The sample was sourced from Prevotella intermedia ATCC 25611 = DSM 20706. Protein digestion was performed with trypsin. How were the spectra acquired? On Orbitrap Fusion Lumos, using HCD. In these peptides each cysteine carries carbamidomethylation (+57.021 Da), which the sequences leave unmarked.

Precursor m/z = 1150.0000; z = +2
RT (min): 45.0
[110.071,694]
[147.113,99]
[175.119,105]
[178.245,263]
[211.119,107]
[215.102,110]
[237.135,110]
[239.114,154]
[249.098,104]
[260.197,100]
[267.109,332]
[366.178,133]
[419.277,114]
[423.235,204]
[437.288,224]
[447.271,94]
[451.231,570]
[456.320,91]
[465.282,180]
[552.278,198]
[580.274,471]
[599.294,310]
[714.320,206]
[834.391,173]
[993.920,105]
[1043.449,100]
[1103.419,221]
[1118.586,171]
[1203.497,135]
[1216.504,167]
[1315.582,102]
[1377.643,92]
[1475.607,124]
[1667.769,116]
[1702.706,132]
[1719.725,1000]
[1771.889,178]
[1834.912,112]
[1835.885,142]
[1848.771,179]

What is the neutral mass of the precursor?
The expression (m/z − 1.00728) × 2 evaluates to 2297.985 Da.

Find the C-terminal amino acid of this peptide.
Residue: arginine (R).

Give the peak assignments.
y1 +R (175.119); y4 +FYN (599.294); y5 +D (714.320); y8 +NCD (1103.419); y9 +I (1216.504); y10 +V (1315.582); y11 +C (1475.607); y13 +PF (1719.725); y14 +E (1848.771); b2 +DV (215.102); b4 +VH (451.231); b5 +E (580.274); y13-NH3 (1702.706); a4 (423.235); a5 (552.278); int(VH) (237.135); int(HE-CO) (239.114); int(HE-H2O) (249.098); int(HE) (267.109); int(VHE) (366.178); Imm-H (110.071)

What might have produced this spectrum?
* DVVHEPFCVINCDDFYNR: near certain

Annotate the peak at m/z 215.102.
mz=215.102; ion=b2; description=the first 2 residues (DV), charge 1+

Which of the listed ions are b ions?
b2, b4 and b5.

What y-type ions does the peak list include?
y1, y4, y5, y8, y9, y10, y11, y13 and y14.